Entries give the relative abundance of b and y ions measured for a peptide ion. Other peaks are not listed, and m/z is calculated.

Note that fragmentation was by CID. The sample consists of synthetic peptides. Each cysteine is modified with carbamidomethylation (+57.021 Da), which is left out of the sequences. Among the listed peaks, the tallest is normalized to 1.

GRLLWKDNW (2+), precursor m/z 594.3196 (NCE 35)
- 205.097=0.274 "y1"
- 214.130=0.071 "b2"
- 220.653=0.024 "b4++"
- 313.692=0.024 "b5++"
- 319.140=0.167 "y2"
- 327.214=0.095 "b3"
- 374.674=0.012 "y5++"
- 377.740=0.048 "b6++"
- 431.216=0.036 "y6++"
- 434.167=0.083 "y3"
- 435.253=0.262 "b7++"
- 440.298=0.595 "b4"
- 487.758=0.024 "y7++"
- 492.275=1.000 "b8++"
- 562.262=0.583 "y4"
- 565.809=0.393 "y8++"
- 626.377=0.857 "b5"
- 748.341=0.202 "y5"
- 754.472=0.786 "b6"
- 861.425=0.024 "y6"
- 869.499=0.583 "b7"
- 974.509=0.071 "y7"
- 983.542=0.536 "b8"

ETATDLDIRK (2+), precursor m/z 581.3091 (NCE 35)
- 303.214=0.182 "y2"
- 416.298=1.000 "y3"
- 430.745=0.182 "y7++"
- 466.264=0.636 "y8++"
- 516.788=0.364 "y9++"
- 518.209=0.182 "b5"
- 531.325=0.455 "y4"
- 644.409=0.909 "y5"
- 746.320=0.273 "b7"
- 759.436=0.545 "y6"
- 860.484=0.364 "y7"
- 931.521=0.364 "y8"
- 1015.505=0.182 "b9"

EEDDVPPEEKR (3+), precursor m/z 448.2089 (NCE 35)
- 329.680=0.030 "y5++"
- 378.206=1.000 "y6++"
- 427.740=0.100 "y7++"
- 485.254=0.040 "y8++"
- 542.767=0.160 "y9++"

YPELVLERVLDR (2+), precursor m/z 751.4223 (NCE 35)
- 261.123=0.050 "b2"
- 290.146=0.030 "y2"
- 390.166=0.090 "b3"
- 403.230=0.030 "y3"
- 500.777=0.030 "b8++"
- 502.298=0.080 "y4"
- 503.250=0.080 "b4"
- 550.311=0.010 "b9++"
- 556.843=0.600 "y9++"
- 602.318=0.060 "b5"
- 621.364=0.200 "y10++"
- 658.399=0.070 "y5"
- 664.366=0.030 "b11++"
- 669.891=0.160 "y11++"
- 715.403=0.050 "b6"
- 787.442=0.020 "y6"
- 844.445=0.070 "b7"
- 900.526=0.020 "y7"
- 999.595=0.020 "y8"
- 1000.546=0.070 "b8"
- 1099.615=0.040 "b9"
- 1112.679=0.010 "y9"
- 1212.699=0.060 "b10"
- 1327.726=1.000 "b11"

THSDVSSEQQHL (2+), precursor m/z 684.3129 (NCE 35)
- 239.114=0.440 "b2"
- 269.161=0.110 "y2"
- 326.146=0.090 "b3"
- 397.219=0.030 "y3"
- 441.173=0.140 "b4"
- 521.744=0.110 "y9++"
- 525.278=0.070 "y4"
- 540.241=0.350 "b5"
- 550.236=0.010 "b10++"
- 618.766=0.510 "b11++"
- 627.273=0.260 "b6"
- 633.789=0.260 "y11++"
- 654.321=0.090 "y5"
- 714.305=0.020 "b7"
- 741.353=0.190 "y6"
- 828.385=0.560 "y7"
- 843.348=0.120 "b8"
- 927.453=0.200 "y8"
- 971.406=0.080 "b9"
- 1042.480=0.260 "y9"
- 1099.465=0.160 "b10"
- 1129.512=1.000 "y10"